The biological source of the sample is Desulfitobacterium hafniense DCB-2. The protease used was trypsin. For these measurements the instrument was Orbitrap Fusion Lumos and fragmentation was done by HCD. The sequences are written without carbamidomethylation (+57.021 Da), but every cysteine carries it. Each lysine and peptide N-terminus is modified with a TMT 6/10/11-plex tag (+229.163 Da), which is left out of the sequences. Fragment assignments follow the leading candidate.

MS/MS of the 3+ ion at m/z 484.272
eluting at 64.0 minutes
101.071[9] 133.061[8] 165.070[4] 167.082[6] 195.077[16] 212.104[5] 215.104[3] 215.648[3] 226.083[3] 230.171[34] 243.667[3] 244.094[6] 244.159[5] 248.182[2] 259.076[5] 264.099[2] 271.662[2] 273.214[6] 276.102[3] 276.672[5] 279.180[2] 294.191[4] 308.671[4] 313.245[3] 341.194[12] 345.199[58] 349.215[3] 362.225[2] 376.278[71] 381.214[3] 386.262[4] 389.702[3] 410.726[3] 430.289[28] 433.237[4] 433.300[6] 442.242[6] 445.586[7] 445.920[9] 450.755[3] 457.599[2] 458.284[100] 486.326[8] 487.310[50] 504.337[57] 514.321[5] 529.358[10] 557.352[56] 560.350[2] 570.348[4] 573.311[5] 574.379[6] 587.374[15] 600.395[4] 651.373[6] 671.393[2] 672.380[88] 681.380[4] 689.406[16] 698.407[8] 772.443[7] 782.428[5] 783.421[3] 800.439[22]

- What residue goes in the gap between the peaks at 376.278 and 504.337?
  It works out to 128.059, which fits glutamine (Q) (residue mass 128.059).

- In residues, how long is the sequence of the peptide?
  Number of residues: 8.

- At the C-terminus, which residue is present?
  K (lysine).

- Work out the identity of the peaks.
  immonium Q	101.071
int. VD	215.104
tag ion	230.171
int. DQ	244.094
y2-NH3 2+	244.159
int. QM[+15.9949]	276.102
b1	345.199
y1	376.278
a2	430.289
b2	458.284
y2-H2O	486.326
y2-NH3	487.310
y2	504.337
a3	529.358
b3	557.352
y3-CH4SO	587.374
y3	651.373
b4	672.380
a5	772.443
b5-H2O	782.428
b5	800.439

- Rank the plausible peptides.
    DIVDQM[+15.9949]QK (99%)

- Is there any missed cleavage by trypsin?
  None were missed.

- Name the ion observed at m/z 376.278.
  Ion: y1. m/z: 376.278. Corresponds to the last residue (K), charge 1+.

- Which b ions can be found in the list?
  b1, b2, b3, b4 and b5.